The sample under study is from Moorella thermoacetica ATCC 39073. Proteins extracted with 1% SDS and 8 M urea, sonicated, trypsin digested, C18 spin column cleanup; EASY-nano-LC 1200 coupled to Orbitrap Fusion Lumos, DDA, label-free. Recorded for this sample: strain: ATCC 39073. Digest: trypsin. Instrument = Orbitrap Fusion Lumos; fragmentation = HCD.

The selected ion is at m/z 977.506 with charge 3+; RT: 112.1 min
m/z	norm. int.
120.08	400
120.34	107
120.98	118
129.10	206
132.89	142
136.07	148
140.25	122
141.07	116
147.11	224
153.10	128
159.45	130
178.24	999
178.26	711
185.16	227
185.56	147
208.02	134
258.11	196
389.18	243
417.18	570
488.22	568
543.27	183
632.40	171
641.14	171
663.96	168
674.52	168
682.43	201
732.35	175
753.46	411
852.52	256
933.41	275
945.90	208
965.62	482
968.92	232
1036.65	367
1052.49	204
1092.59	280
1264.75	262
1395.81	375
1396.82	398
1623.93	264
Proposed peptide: (-17.03)-QTGFAM(+15.99)LSSASVQEVMDLALVAHLATLK
Assignment confidence: 85%
Also possible: none of these (15%)
Bonds covered: 11 of 27
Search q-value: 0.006
Measured neutral mass: 2929.496 Da
Order not fixed by the main ion series: Q1-F4, M6-Q13, E14-V15, D17-L18, H23-L27
Peaks accounted for:
m/z 147.11: y1
m/z 682.43: y6
m/z 753.46: y7
m/z 852.52: y8
m/z 965.62: y9
m/z 1036.65: y10
m/z 1264.75: y12
m/z 1395.81: y13
m/z 1623.93: y15
m/z 417.18: b4
m/z 488.22: b5
m/z 129.10: y1-H2O
m/z 389.18: a4
m/z 258.11: int(QE)
m/z 120.08: F immonium
m/z 1396.82: y13 iso1